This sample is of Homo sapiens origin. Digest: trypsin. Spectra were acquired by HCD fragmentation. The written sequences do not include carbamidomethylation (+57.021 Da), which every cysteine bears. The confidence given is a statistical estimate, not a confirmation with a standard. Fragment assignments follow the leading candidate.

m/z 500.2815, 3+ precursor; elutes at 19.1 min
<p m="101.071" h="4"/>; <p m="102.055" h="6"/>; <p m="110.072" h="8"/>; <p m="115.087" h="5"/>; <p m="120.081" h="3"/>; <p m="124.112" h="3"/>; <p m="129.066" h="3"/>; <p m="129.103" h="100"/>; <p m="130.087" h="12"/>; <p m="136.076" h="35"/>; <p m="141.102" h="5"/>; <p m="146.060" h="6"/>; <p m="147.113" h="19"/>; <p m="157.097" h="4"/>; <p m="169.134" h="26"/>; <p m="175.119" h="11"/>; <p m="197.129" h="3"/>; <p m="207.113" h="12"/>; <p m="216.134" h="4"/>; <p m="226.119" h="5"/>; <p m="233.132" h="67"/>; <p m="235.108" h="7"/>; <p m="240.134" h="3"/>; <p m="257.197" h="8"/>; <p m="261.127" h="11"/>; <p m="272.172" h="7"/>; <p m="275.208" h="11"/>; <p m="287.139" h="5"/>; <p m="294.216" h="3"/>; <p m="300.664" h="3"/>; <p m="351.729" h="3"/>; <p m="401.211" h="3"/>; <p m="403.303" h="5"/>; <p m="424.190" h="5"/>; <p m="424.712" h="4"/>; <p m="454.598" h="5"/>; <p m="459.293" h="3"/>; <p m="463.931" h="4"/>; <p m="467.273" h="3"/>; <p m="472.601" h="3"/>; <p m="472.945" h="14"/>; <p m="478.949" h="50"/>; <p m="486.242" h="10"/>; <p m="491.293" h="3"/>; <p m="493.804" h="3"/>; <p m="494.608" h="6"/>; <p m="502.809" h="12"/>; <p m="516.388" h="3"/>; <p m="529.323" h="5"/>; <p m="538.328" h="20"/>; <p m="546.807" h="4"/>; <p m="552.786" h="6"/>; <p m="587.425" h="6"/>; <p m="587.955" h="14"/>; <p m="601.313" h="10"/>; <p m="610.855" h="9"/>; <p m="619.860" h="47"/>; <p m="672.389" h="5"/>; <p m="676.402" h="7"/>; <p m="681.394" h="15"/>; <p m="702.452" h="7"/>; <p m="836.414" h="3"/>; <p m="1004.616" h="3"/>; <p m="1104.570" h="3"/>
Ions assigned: y1-H2O at 129.103, y1-NH3 at 130.087, Y immonium at 136.076, y1 at 147.113, b2-CH4SO at 197.129, internal YA-CO at 207.113, internal SK at 216.134, a2 at 233.132, internal YA at 235.108, y2-H2O at 257.197, b2 at 261.127, y2 at 275.208, y5++ at 294.216, y6++ at 351.729, y3 at 403.303, b3 at 424.190, y8++ at 459.293, precursor-CH4SO+++ at 478.949, y9-H2O++ at 493.804, precursor-NH3+++ at 494.608, y9++ at 502.809, y4 at 516.388, y10-H2O++ at 529.323, y10++ at 538.328, y5 at 587.425, y11-H2O++ at 610.855, y11++ at 619.860, y12++ at 676.402, y6 at 702.452, y9 at 1004.616
Likeliest peptide: M(+15.99)IYASSKDAIKKK (confidence 99%)
Molecular formula: C66H115N17O20S
Theoretical neutral mass: 1497.8225 Da
Precursor error: +0.1 ppm
Bonds covered: 11 of 12
Neutral mass: 1497.823 Da
Order not shown by the fragments: S6-K7